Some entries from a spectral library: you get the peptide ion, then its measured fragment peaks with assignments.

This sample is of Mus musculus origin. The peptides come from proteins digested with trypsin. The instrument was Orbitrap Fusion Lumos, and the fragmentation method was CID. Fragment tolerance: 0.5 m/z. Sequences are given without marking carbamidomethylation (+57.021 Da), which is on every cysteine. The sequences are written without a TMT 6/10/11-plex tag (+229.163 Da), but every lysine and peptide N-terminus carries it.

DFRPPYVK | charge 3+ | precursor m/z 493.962
568.42[100] <y7 2+>
661.87[71]
663.25[40]
345.30[33] <b1>
416.84[24] <y5 2+>
364.84[21]
475.34[20] <y2>
832.63[19] <y5>
376.29[16] <y1>
561.95[16]
631.37[15] <b3-NH3>
324.77[12] <b3 2+>
625.96[9]
230.22[8]
648.54[7] <b3>
735.43[6] <y4>
552.91[6] <b7 2+>
638.36[6] <y3>
471.07[6]
606.30[5]
548.29[5]
287.25[5]
484.85[4]
538.89[4]
304.21[4]
344.67[4]
464.57[4]
368.31[4] <y4 2+>
273.34[3]
421.41[3]
480.85[3]
652.89[3]
413.32[3]
433.29[3]
654.08[3]
476.50[3] <y2 M+1>
330.23[3]
474.31[3] <b2-H2O>
509.37[3]
728.31[2]
503.43[2] <b6 2+>
346.25[2]
422.13[2]
310.74[2]
632.51[2] <b3-NH3 M+1>
676.30[2]
588.33[2]
489.31[2]
364.23[2]
377.20[2] <y1 M+1>
561.21[1]
830.45[1]
488.17[1]
677.22[1]
573.57[1]
400.39[1]
841.37[1]
375.21[1]
478.99[1]
831.42[1]
350.56[1]
441.71[1]
647.25[1]
528.31[1]
Estimated confidence: very high, 99%

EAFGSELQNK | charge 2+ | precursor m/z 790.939
782.17[100] <precursor-H2O 2+>
1004.65[51] <y7>
1423.77[48]
731.44[45] <y4>
1151.75[44] <y8>
850.33[39] <b6>
1222.59[37] <y9>
359.21[32] <b1>
430.25[31] <b2>
577.28[31] <b3>
1422.80[31]
490.30[26] <y2>
618.40[25] <y3>
1426.81[25]
1091.68[25] <b8>
963.57[25] <b7>
1424.83[25]
758.75[22]
970.02[20]
1205.60[19] <b9>
1223.69[18] <y9 M+1>
634.36[18] <b4>
947.52[18] <y6>
721.29[18] <b5>
1425.83[17]
1351.81[17]
376.33[16] <y1>
860.49[15] <y5>
768.39[15]
1206.69[13] <b9 M+1>
230.25[13]
331.29[12] <a1>
772.98[12]
549.31[10] <a3>
402.28[8] <a2>
713.83[8]
764.26[8]
473.30[7] <y2-NH3>
822.35[7] <a6>
1405.74[7]
712.08[6]
693.28[6] <a5>
1406.78[6]
601.38[5] <y3-NH3>
703.36[5] <b5-H2O>
851.26[5] <b6 M+1>
647.21[5]
776.09[5]
1063.22[5]
685.25[5]
1427.95[5]
759.60[4]
980.52[4]
832.35[4] <b6-H2O>
1408.78[4]
719.42[4]
1333.82[4]
712.85[4]
935.17[3]
684.01[3]
581.33[3]
732.52[3] <y4 M+1>
757.63[3]
760.37[3]
Estimated confidence: very high, 99%